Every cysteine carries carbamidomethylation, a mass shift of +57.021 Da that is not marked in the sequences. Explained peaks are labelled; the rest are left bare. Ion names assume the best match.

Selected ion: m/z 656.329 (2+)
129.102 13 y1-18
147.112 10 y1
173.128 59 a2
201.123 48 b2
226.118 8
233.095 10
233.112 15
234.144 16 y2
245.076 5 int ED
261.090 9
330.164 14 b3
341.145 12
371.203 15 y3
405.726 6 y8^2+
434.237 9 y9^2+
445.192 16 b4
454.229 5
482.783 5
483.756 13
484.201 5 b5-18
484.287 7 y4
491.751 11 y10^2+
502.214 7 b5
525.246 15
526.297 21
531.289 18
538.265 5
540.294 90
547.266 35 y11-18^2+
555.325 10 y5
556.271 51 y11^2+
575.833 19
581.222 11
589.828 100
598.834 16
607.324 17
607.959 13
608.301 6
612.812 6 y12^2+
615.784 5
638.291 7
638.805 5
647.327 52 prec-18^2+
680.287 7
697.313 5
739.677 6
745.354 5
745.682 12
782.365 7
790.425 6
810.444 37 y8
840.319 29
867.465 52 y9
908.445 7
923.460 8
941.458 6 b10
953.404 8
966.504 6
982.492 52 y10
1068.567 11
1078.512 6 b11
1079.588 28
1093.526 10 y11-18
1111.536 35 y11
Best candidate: SLEDGPSAALHSK
Probability: 99%
PTMs: none | Formula: C55H90N16O21 | Monoisotopic mass: 1310.6466 Da | Intensity explained: 51% | Bonds covered: 10 of 12 | Measured neutral mass: 1310.643 Da

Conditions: Conditions of this sample: run type: standard. Method used for fragmentation: HCD. These are synthetic peptides, not a digest.